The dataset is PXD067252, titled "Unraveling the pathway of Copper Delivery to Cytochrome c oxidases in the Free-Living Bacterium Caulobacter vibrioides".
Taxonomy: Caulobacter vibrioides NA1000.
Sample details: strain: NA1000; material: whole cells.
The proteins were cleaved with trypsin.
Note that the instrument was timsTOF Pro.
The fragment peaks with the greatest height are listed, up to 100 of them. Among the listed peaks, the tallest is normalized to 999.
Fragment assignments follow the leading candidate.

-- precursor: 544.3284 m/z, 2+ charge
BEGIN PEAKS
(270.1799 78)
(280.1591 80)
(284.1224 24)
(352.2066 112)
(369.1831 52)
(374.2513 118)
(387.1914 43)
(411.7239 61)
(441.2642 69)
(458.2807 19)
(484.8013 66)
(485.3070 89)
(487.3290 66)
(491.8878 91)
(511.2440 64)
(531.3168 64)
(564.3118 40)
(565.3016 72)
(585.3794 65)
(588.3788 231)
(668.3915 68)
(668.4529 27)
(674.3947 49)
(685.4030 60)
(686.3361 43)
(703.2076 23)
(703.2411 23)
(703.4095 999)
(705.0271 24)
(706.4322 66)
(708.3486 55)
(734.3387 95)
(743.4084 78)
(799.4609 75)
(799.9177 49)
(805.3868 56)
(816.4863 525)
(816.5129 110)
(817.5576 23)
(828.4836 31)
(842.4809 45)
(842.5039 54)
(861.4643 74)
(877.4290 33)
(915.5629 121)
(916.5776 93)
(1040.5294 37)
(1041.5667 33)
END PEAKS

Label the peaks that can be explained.
374.2513 [y3 +KAR], 487.3290 [y4 +L], 588.3788 [y5 +T], 703.4095 [y6 +D], 352.2066 [y6 2+], 816.4863 [y7 +I], 915.5629 [y8 +V], 458.2807 [y8 2+], 842.5039 [b8], 685.4030 [y6-H2O], 799.4609 [y7-NH3]

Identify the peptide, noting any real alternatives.
ATVIDTLKAR (confidence 0.99)

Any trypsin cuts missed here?
The count is 1, after K8.